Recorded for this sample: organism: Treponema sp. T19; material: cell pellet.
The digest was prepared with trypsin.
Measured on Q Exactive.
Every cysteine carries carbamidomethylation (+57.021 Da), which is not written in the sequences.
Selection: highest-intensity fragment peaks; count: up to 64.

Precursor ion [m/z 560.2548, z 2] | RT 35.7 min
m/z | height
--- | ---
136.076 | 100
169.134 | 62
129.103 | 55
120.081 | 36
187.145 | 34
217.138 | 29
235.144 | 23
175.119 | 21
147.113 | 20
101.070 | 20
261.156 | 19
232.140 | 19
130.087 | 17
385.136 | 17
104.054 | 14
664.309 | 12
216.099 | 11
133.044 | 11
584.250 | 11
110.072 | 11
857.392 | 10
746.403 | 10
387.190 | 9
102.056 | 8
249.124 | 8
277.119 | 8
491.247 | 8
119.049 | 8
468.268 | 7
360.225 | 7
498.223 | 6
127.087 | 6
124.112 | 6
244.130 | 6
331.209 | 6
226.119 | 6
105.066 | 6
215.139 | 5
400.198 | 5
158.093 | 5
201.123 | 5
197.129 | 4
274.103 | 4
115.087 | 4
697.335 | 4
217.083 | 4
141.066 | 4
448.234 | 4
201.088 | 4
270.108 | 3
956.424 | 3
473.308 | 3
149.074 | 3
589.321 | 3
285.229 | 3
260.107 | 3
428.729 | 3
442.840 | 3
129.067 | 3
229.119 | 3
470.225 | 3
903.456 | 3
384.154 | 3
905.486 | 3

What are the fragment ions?
y1 147.113; y5 584.250; y6 697.335; y8 956.424; y1-H2O 129.103; y1-NH3 130.087; a2 235.144; Imm-C(cam) 133.044; Imm-Y 136.076

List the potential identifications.
* YVCLGCGYK - 98%

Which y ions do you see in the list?
y1, y5, y6 and y8.

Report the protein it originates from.
Rubredoxin-like domain-containing protein (HMPREF9195_02254, A0AA87NK98, Treponema medium), residues 206 to 214.

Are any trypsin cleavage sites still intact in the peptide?
No missed sites.

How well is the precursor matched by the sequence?
Referenced to the computed m/z of 560.2517, the error is +5.5 ppm.